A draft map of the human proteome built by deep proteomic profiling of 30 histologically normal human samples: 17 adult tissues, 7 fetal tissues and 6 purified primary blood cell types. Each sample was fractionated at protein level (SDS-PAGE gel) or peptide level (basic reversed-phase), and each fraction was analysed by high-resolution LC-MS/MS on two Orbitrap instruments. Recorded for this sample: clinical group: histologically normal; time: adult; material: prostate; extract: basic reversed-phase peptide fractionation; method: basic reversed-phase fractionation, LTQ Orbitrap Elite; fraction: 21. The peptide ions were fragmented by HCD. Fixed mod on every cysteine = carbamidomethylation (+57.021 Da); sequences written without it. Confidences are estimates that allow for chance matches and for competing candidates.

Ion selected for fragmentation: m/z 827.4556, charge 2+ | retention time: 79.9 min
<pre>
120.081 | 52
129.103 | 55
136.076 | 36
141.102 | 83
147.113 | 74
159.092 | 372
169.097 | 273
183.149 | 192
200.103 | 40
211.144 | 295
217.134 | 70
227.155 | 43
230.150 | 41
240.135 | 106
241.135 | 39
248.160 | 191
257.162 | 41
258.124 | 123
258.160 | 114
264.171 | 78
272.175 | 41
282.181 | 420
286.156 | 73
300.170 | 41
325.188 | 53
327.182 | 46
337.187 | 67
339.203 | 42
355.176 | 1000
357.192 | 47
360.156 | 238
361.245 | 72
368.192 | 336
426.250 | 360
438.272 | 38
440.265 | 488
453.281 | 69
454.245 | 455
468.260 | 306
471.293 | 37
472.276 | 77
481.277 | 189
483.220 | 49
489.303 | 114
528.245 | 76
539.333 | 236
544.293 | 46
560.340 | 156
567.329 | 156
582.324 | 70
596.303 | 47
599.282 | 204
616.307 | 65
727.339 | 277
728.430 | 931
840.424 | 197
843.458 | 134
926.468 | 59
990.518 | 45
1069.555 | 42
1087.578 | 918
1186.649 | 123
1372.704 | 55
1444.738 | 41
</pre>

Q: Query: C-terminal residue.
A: The residue is lysine (K).

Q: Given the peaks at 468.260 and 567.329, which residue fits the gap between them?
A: The peaks are 99.069 apart, matching valine (V) with residue mass 99.068.

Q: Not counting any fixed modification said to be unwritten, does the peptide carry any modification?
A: No, none.

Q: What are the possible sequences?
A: {"IPAWVPFDPAAQITK": "99%"}

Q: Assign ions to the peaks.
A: 120.08: imm. F; 129.10: y1-H2O; 141.10: int PA-CO; 147.11: y1; 159.09: imm. W; 169.10: int PA; 183.15: a2; 200.10: int AQ; 211.14: b2; 230.15: y2-H2O; 240.14: int PAA; 248.16: y2; 258.12: int AW; 258.16: int WV-CO; 264.17: b3-H2O; 282.18: b3; 286.16: int WV; 355.18: int PAW; 357.19: int AWV; 360.16: int PFD; 361.25: y3; 368.19: int PAAQ; 440.27: a4; 454.25: int PAWV; 468.26: b4; 471.29: y4-H2O; 472.28: y4-NH3; 481.28: int PAAQI; 489.30: y4; 528.25: int PFDPA; 539.33: a5; 544.29: y10^2+; 560.34: y5; 567.33: b5; 582.32: int PAAQIT; 599.28: int PFDPAA; 728.43: y7; 843.46: y8; 990.52: y9; 1087.58: y10; 1186.65: y11

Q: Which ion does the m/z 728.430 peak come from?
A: The ion at m/z 728.430 is y7, corresponding to the last 7 residues (PAAQITK), charge 1+.

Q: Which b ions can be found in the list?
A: b2, b3, b4 and b5.